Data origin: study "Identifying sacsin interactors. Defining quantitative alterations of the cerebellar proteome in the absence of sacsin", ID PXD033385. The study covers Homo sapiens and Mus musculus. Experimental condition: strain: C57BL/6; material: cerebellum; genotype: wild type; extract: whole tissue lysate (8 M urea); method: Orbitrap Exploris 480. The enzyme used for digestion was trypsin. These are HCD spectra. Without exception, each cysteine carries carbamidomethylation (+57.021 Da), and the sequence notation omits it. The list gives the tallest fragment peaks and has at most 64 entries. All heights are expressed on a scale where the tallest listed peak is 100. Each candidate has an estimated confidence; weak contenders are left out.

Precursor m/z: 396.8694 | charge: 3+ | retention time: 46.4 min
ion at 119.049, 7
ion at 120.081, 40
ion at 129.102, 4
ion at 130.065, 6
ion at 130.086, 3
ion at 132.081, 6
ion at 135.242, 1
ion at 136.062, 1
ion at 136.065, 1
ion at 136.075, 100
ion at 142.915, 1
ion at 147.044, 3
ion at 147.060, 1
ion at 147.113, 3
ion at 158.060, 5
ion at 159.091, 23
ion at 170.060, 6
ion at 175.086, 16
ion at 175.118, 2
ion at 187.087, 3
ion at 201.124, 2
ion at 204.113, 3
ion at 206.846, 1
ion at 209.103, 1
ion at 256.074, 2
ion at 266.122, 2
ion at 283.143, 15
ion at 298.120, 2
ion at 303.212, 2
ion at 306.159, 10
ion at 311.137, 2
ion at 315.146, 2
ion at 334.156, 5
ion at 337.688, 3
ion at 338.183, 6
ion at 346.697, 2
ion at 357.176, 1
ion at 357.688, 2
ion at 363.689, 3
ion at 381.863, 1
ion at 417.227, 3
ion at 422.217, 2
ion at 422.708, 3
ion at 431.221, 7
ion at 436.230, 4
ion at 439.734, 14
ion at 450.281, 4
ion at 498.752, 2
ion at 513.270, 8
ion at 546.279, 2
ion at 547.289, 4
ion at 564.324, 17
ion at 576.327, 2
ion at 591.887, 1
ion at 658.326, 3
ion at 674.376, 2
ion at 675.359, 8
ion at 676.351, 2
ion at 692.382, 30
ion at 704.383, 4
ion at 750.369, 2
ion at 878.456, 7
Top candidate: YFWQNFRK 99%
Modified residues: none
Formula: C59H77N15O12
Bonds covered: 7 of 7
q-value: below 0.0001
Residues whose order the peaks leave open: none
Ion assignments: 120.081: immonium F; 129.102: y1-H2O; 130.086: y1-NH3; 136.075: immonium Y; 147.113: y1; 159.091: immonium W; 283.143: a2; 303.212: y2; 306.159: int(FW-CO); 311.137: b2; 315.146: int(WQ); 334.156: int(FW); 338.183: y5-NH3 2+; 346.697: y5 2+; 431.221: y6-NH3 2+; 439.734: y6 2+; 450.281: y3; 513.270: y7 2+; 546.279: int(QNFR); 547.289: y4-NH3; 564.324: y4; 675.359: y5-NH3; 692.382: y5; 878.456: y6